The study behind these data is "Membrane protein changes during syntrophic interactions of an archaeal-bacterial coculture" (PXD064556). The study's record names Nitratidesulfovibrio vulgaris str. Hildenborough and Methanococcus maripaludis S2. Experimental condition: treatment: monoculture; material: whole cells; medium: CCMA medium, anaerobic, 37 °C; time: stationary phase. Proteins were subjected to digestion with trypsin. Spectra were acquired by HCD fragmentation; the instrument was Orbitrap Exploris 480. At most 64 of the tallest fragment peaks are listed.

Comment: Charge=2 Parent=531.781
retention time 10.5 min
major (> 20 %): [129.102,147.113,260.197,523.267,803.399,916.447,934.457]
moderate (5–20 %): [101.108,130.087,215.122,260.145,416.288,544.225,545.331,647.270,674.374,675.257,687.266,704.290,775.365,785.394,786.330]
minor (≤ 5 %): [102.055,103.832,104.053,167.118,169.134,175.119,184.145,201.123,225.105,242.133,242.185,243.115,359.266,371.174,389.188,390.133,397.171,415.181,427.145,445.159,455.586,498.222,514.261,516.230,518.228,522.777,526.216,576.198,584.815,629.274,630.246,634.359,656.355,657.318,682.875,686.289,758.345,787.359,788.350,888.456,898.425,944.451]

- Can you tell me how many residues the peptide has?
  A total of 9 residues.

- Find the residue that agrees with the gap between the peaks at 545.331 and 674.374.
  Delta = 129.043; match: glutamate (E) (residue mass 129.043).

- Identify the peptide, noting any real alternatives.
  KMEEEGVIK
Assignment confidence: 99%

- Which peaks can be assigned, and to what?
  y1-18 at 129.102 | y8 at 934.457 | parent-17^2 at 523.267 | y1 at 147.113 | y2 at 260.197 | b8 at 916.447 | y1-17 at 130.087 | y6 at 674.374 | b6 at 704.290 | y4 at 416.288 | y5 at 545.331 | b7-17 at 786.330 | b5 at 647.270 | a1 at 101.108 | b6-17 at 687.266 | b2 at 260.145 | b2-17 at 243.115 | a8 at 888.456 | parent-18^2 at 522.777 | b3 at 389.188 | immonium M at 104.053 | b4 at 518.228 | y2-18 at 242.185 | internal-EEGV at 415.181 | internal-MEE at 390.133 | b5-17 at 630.246 | y3 at 359.266 | b3-18 at 371.174 | internal-EEEG at 445.159 | b2-18 at 242.133 | b6-18 at 686.289 | immonium E at 102.055

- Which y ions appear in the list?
  y1, y2, y3, y4, y5, y6 and y8.

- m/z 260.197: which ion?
  The peak at m/z 260.197 is the ion y2, which here means the last 2 residues (IK), charge 1+.